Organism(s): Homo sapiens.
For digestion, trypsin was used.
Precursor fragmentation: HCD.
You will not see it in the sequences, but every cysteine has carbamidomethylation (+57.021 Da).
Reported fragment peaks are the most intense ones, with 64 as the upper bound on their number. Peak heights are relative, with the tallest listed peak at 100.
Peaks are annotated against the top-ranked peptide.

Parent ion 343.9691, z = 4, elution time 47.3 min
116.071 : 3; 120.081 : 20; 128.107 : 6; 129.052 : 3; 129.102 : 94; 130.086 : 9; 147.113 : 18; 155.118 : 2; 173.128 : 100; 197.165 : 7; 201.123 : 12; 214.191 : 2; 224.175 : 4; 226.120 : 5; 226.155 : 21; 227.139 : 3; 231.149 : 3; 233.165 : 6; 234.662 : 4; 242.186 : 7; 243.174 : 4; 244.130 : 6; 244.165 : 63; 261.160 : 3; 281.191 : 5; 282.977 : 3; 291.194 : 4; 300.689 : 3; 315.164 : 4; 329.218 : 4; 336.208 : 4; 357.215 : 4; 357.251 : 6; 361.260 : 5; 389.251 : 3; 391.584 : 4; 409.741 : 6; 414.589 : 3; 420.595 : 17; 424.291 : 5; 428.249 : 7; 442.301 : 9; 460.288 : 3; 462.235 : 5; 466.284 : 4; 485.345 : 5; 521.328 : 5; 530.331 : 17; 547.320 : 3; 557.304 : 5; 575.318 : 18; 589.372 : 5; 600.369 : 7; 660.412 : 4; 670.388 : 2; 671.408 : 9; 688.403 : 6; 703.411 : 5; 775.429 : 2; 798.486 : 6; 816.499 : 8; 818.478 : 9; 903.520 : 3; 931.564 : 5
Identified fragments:
120.081 imm. F
129.102 y1-H2O
130.086 y1-NH3
147.113 y1
173.128 a2
201.123 b2
214.191 int IK-CO
226.155 y2-H2O
227.139 y2-NH3
233.165 int LF-CO
234.662 y4-NH3++
242.186 int IK
243.174 y4++
244.130 int DK
244.165 y2
261.160 int LF
300.689 y5++
315.164 int ADK
329.218 int SIK
336.208 y6++
357.215 int DKI
357.251 y3
389.251 int KLF
391.584 y10+++
409.741 y7++
420.595 y11+++
424.291 b4-H2O
428.249 int ADKI
442.301 b4
460.288 int KLFA
462.235 int FADK
466.284 y8++
485.345 y4
521.328 y9-H2O++
530.331 y9++
600.369 y5
671.408 y6
818.478 y7
931.564 y8
Possible sequences:
- ISIKLFADKIPK | 99%
Mods: none
Monoisotopic mass: 1371.8490 Da
Error: -1.2 ppm
Backbone bonds with an ion: 11 of 11
Precursor neutral mass: 1371.847 Da
Order not shown by the fragments: none